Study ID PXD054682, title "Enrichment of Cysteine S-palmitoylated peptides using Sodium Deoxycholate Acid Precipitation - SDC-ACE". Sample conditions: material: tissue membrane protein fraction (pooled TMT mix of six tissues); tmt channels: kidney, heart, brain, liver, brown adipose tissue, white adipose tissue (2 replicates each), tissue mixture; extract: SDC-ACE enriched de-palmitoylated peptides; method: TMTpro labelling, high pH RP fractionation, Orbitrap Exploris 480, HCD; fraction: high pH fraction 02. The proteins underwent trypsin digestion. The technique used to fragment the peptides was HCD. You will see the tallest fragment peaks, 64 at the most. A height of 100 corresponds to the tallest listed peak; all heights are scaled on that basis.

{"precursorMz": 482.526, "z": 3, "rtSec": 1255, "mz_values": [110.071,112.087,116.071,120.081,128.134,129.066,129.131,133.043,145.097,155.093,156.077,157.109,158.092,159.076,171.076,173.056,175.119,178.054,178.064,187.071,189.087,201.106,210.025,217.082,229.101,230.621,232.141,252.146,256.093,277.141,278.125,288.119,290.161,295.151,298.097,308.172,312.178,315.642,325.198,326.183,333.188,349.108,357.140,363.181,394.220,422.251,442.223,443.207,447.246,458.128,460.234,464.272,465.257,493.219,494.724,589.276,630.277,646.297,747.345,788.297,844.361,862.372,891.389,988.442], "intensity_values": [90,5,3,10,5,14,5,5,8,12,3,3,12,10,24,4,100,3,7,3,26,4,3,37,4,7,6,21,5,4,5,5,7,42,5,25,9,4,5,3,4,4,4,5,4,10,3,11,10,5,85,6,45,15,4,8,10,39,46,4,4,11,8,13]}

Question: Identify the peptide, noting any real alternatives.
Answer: HC[Carbamidomethyl]C[Carbamidomethyl]PGGFHC[Carbamidomethyl]SAR, 0.99

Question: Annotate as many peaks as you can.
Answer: 110.071: H immonium, 112.087: R-NH3 immonium, 120.081: F immonium, 133.043: C(cam) immonium, 157.109: y1-H2O, 158.092: y1-NH3, 175.119: y1, 298.097: b2, 315.642: y5++, 333.188: y3, 458.128: b3, 493.219: y4, 494.724: y9++, 630.277: y5, 891.389: y8, 988.442: y9

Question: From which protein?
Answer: Progranulin (Grn, P28798, Mus musculus), residues 553 to 564.

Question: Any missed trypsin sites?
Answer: None were missed.

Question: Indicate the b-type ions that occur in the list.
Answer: b2 and b3.